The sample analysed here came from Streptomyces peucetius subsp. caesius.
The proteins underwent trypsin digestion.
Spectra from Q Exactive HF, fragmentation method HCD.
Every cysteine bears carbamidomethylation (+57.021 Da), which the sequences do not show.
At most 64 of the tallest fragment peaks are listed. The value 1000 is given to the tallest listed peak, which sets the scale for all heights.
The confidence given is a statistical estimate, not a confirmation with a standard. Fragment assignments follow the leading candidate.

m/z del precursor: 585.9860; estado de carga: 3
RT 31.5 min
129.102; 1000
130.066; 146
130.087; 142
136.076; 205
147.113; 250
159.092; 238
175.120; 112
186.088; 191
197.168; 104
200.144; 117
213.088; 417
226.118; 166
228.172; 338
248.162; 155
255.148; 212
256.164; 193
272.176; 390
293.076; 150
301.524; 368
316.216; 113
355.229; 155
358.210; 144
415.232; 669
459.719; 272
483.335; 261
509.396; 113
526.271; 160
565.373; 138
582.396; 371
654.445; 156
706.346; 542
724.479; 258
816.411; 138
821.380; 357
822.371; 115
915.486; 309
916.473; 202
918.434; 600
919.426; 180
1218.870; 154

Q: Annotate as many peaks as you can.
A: 147.113 y1 +K | 358.210 y3 +PN | 415.232 y4 +G | 706.346 y6 +YQ | 821.380 y7 +D | 918.434 y8 +P | 459.719 y8++ | 483.335 b4 | 582.396 b5 +V | 724.479 b7 +AA | 129.102 y1-H2O | 130.087 y1-NH3 | 526.271 y5-NH3 | 565.373 b5-NH3 | 186.088 internal AN | 213.088 internal PD | 136.076 imm Y

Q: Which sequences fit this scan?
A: KLIQVAANPDYQGPNK, probability 99%

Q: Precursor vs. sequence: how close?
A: The error is +2.6 ppm, given a calculated m/z of 585.9845.

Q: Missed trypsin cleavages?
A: 1; cleavage was missed after K1.

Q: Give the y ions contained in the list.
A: y1, y3, y4, y6, y7 and y8.

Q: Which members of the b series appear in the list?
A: b4, b5 and b7.